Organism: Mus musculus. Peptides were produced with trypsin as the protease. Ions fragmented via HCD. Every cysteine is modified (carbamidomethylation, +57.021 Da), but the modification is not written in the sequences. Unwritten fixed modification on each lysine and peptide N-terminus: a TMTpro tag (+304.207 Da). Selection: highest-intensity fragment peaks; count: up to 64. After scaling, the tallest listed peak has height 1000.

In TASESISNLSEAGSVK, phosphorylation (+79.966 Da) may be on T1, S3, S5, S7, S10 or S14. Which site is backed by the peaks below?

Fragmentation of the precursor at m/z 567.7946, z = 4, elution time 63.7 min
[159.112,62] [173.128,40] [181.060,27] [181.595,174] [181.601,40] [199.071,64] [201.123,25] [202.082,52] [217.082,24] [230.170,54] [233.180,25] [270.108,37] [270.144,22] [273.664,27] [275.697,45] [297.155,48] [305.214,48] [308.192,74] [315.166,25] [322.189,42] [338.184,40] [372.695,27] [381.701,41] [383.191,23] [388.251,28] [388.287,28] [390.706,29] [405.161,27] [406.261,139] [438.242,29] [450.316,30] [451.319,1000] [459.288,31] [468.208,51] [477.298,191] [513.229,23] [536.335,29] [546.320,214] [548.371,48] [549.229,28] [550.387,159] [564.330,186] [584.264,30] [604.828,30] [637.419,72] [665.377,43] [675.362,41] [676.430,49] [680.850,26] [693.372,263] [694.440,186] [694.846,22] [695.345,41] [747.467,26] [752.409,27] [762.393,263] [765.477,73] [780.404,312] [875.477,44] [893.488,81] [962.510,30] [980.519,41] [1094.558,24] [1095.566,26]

b7 at 980.519 and b8 at 1094.558 can be explained by S10 but not by S7. Compatible with y3 at 637.419, y4 at 694.440 and y5 at 765.477: S10. Not compatible: S14. When tested against b5 at 780.404, b6 at 893.488 and b7 at 980.519, the placement at S10 holds and the placement at S5 does not. It sits on S10: TASESISNLS[Phospho]EAGSVK.

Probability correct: 98%
Peak identities: SI-CO internal = 173.128, SE-H2O internal = 199.071, SI internal = 201.123, SN internal = 202.082, SE internal = 217.082, y2++ = 275.697, ISN-H2O internal = 297.155, tag ion = 305.214, ISN internal = 315.166, b1 = 406.261, y1 = 451.319, b2-H2O = 459.288, b2 = 477.298, a3 = 536.335, b3-H2O = 546.320, y2 = 550.387, b3 = 564.330, y3 = 637.419, a4 = 665.377, b4-H2O = 675.362, y4-H2O = 676.430, b4 = 693.372, y4 = 694.440, y5-H2O = 747.467, a5 = 752.409, b5-H2O = 762.393, y5 = 765.477, b5 = 780.404, b6-H2O = 875.477, b6 = 893.488, b7-H2O = 962.510, b7 = 980.519, b8 = 1094.558, b8 isotope = 1095.566